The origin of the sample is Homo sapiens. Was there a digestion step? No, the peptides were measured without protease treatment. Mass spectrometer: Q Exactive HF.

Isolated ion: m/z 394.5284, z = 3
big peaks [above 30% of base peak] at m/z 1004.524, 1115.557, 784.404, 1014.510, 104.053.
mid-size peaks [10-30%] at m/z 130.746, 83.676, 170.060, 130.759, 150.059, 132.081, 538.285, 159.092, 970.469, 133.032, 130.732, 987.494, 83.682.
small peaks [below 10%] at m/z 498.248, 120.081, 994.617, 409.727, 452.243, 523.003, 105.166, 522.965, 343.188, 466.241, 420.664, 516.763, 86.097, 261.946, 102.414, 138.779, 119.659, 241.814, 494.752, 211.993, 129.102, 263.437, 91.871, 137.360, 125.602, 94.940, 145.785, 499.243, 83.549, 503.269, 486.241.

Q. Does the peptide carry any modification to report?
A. Negative.

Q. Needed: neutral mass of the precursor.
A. Mass (neutral) 1180.563 Da, computed as (m/z − 1.00728) × 3.

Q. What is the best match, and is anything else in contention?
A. WRMGPRFTM (prob. 0.99)

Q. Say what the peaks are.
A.
784.40	b(6)
1014.51	b(8)-H2O
104.05	immonium M
150.06	y(1)
159.09	immonium W
498.25	y(8)++
120.08	immonium F
343.19	b(2)
466.24	b(7)++
516.76	b(8)++